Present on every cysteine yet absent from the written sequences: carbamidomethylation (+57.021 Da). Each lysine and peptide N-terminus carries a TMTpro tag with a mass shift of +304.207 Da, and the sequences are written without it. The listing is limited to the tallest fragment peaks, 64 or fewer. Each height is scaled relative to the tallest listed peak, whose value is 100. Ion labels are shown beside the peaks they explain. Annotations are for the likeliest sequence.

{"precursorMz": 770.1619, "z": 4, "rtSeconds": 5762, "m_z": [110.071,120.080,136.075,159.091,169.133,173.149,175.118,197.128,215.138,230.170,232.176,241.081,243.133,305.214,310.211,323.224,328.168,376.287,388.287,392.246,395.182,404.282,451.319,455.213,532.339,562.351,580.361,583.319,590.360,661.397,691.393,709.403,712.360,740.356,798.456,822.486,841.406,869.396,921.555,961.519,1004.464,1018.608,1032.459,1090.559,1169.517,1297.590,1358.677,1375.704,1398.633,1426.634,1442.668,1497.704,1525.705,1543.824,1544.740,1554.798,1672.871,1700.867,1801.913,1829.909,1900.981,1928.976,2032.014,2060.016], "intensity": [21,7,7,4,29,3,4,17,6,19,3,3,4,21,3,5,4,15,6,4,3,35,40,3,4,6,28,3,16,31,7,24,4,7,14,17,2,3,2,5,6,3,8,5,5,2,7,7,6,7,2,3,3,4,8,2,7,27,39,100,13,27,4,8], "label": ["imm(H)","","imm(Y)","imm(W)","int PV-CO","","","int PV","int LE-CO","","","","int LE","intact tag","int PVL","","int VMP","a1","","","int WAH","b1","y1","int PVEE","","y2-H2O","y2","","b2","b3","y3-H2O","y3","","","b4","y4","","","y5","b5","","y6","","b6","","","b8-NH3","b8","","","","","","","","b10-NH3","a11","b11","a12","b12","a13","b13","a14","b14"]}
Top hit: VWAHYEERPVEEVMPVLEEK (99%)
Chemical formula: C128[13C]14H219N29[15N]4O40S
Calculated monoisotopic mass: 3076.6189 Da
Precursor error: -0.1 ppm
Explained intensity: 82%
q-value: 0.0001
From protein: Staphylococcal nuclease domain-containing protein 1 (Snd1, Q78PY7)
Organism: Mus musculus
Observed mass: 3076.618 Da
Order not fixed by the main ion series: E7-R8, P9-E11

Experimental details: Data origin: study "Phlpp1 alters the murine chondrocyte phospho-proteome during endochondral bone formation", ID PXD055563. The sample is from Mus musculus. Conditions of this sample: material: chondrocytes; extract: total protein (unenriched); fraction: 11. Protease: trypsin. The instrument in this experiment was Orbitrap Fusion Lumos.